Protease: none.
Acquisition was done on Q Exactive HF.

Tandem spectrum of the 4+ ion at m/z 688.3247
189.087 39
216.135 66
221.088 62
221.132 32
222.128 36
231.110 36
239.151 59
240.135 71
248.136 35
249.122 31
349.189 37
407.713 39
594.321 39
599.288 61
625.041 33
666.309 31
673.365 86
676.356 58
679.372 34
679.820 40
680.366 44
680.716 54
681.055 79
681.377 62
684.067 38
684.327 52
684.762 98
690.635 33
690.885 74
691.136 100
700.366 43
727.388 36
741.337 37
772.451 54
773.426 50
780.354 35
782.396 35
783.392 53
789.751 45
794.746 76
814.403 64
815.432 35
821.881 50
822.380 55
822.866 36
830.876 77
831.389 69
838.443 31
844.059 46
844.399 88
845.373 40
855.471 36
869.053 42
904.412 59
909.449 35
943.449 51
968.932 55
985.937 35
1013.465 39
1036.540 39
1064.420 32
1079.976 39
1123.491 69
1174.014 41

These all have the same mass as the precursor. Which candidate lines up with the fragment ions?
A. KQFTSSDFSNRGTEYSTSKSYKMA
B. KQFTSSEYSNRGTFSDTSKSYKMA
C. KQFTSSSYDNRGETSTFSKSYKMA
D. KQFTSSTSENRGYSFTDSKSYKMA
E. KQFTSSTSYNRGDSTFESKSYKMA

Answer: E
Matches among the b and y ions: 10 for A, 10 for B, 10 for C, 11 for D and 15 for E.

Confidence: 99%
Ion assignments: b22^3 13C at 844.399 | b15^2 at 830.876 | b2-NH3 at 240.135 | y20^2 at 1123.491 | y7 at 814.403 | y5 at 599.288 | b16^2 at 904.412 | b2-H2O at 239.151 | b15-NH3^2 at 822.380 | b17^2 at 968.932 | y8 at 943.449 | b15-H2O^2 at 821.881 | b22^3 at 844.059 | y21^2 at 1174.014 | b9-NH3 at 1013.465 | y19^2 at 1079.976 | y7^2 at 407.713 | p-NH3^4 at 684.067 | y3 at 349.189 | y6 at 727.388 | y17^2 at 985.937 | b14^2 at 780.354